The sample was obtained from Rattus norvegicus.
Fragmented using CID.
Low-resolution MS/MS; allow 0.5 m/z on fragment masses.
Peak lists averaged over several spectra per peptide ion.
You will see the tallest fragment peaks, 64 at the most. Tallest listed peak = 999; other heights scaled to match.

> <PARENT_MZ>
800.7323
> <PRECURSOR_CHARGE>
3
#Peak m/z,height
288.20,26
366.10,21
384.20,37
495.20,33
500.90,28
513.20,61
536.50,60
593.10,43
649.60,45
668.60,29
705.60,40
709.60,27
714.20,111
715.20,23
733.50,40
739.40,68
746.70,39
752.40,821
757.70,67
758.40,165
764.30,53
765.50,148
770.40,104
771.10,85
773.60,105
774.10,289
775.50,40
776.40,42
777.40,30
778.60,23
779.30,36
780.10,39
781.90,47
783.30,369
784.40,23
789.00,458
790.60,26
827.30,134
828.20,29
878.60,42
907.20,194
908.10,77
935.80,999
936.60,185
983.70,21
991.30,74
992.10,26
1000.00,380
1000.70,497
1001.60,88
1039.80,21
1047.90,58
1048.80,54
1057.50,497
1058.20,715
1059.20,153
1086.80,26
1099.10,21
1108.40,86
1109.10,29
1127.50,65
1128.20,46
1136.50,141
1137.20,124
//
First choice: GAGTDEGC[Carbamidomethyl]LIEILASRNPEEIR
Reliability: firm
PTMs: carbamidomethylation on C8
Formula: C99H166N30O37S
Calculated mass: 2399.1751 Da
Species: Rattus norvegicus
Identified fragments: 288.20 (y2), 384.20 (b5-H2O), 513.20 (b6-H2O), 649.60 (y11^2), 714.20 (y12^2), 758.40 (y20^3), 770.40 (y13^2), 827.30 (y14^2), 907.20 (y15^2), 935.80 (y16^2), 1000.00 (y17^2), 1108.40 (y19^2), 1136.50 (y20^2)